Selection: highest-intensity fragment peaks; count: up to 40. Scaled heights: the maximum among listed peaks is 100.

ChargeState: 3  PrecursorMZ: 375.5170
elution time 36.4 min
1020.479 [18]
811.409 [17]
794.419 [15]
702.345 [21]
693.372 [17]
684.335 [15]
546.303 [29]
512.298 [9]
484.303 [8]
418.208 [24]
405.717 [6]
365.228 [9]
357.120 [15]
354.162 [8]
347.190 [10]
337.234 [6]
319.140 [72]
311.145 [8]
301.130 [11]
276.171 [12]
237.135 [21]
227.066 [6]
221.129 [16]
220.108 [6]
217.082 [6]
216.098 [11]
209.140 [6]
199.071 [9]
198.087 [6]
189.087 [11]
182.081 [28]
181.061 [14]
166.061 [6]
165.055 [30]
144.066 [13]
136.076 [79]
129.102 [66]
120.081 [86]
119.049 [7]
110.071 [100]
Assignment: SQDTFKVHY
Chance of being right: 0.99
Mods: none
Calculated mass: 1123.5298 Da
Precursor error: -0.6 ppm
Backbone bonds with an ion: 7 of 8
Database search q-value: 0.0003
Protein: Dolichyl-diphosphooligosaccharide--protein glycosyltransferase subunit 1 (RPN1, P04843)
Residues: 210-218
Protein's organism: Homo sapiens
Neutral mass: 1123.529 Da
Stretches of unproven order: S1-Q2
Peaks accounted for: 110.071 imm H; 120.081 imm F; 136.076 imm Y; 182.081 y1; 189.087 internal-DT-CO; 198.087 b2-H2O; 199.071 b2-NH3; 209.140 internal-VH-CO; 216.098 b2; 217.082 internal-DT; 237.135 internal-VH; 276.171 internal-FK; 301.130 y2-H2O; 319.140 y2; 347.190 y5++; 365.228 internal-KVH; 418.208 y3; 512.298 internal-FKVH; 546.303 y4; 693.372 y5; 794.419 y6; 1020.479 y8-NH3

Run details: The sample material stems from Homo sapiens. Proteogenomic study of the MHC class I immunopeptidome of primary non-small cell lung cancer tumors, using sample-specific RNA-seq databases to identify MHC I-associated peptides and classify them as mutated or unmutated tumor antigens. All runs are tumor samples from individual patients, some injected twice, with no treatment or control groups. Experimental condition: material: lung tumor tissue; clinical group: non-small cell lung carcinoma; extract: MHC class I immunoprecipitation (W6/32), eluted peptides. Digestion: none; peptides measured without protease treatment. What were the spectra measured on? orbitrap.